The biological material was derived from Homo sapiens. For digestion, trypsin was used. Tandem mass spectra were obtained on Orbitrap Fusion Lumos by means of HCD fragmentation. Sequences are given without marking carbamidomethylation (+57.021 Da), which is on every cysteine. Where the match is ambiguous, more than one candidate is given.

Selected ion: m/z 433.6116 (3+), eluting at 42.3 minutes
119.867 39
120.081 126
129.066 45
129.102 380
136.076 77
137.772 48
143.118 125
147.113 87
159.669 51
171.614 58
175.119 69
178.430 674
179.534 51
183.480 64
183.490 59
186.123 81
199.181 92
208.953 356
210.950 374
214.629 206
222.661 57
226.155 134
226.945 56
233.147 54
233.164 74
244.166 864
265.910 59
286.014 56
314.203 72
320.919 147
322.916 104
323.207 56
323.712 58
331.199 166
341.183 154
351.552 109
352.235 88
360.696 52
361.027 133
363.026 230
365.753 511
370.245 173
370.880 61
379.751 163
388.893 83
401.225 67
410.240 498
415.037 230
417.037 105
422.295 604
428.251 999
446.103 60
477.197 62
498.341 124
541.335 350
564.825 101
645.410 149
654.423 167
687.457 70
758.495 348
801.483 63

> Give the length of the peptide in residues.
It contains 12 residues.

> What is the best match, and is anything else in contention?
AGKLKFIIPSPK - very high

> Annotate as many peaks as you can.
b3-H2O++	120.081
b2	129.066
y1-H2O	129.102
y1	147.113
int GK	186.123
y4++	214.629
y2-H2O	226.155
y2	244.166
b6-H2O++	314.203
b6++	323.207
y3	331.199
b4-H2O	352.235
b4	370.245
b7++	379.751
y4-H2O	410.240
y4	428.251
b5	498.341
y5	541.335
b6	645.410
y6	654.423
b7	758.495
y7	801.483

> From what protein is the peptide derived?
Apolipoprotein B-100 (APOB, P04114), residues 919 to 930.